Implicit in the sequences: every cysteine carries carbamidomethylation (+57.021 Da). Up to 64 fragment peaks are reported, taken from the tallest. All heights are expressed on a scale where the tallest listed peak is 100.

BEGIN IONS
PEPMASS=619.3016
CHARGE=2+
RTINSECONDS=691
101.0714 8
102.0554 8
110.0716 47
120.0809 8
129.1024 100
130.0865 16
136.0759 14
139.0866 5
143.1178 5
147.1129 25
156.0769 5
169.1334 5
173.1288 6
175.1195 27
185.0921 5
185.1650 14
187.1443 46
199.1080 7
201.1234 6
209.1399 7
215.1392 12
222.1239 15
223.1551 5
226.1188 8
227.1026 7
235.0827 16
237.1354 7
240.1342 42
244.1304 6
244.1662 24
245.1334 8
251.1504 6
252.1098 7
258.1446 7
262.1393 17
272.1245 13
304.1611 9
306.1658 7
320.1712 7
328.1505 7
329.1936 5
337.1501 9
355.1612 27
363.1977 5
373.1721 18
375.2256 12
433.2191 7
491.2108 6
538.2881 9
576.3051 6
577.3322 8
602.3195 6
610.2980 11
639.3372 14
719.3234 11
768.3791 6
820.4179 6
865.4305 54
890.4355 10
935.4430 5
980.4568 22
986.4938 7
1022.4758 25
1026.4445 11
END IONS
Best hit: EKDPETYLDK (confidence 99%)
Molecular formula: C54H84N12O21 | Theoretical neutral mass: 1236.5874 Da | Intensity explained: 50% | Backbone bonds with an ion: 8 of 9
Peak annotations: 102.0554 = a(1)+ | 129.1024 = y(1)-H2O+ | 130.0865 = y(1)-NH3+ | 136.0759 = imm(Y) | 147.1129 = y(1)+ | 240.1342 = b(2)-H2O+ | 244.1304 = y(2)-H2O+ | 258.1446 = b(2)+ | 262.1393 = y(2)+ | 320.1712 = y(5)++ | 328.1505 = internal PET | 355.1612 = b(3)-H2O+ | 373.1721 = b(3)+ | 375.2256 = y(3)+ | 433.2191 = y(7)++ | 491.2108 = internal PETY | 538.2881 = y(4)+ | 610.2980 = parent-H2O++ | 639.3372 = y(5)+ | 719.3234 = internal PETYLD | 768.3791 = y(6)+ | 865.4305 = y(7)+ | 980.4568 = y(8)+

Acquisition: Sample species: Saccharomyces cerevisiae. The proteins underwent trypsin digestion. The instrument was Q Exactive HF, and the fragmentation method was HCD.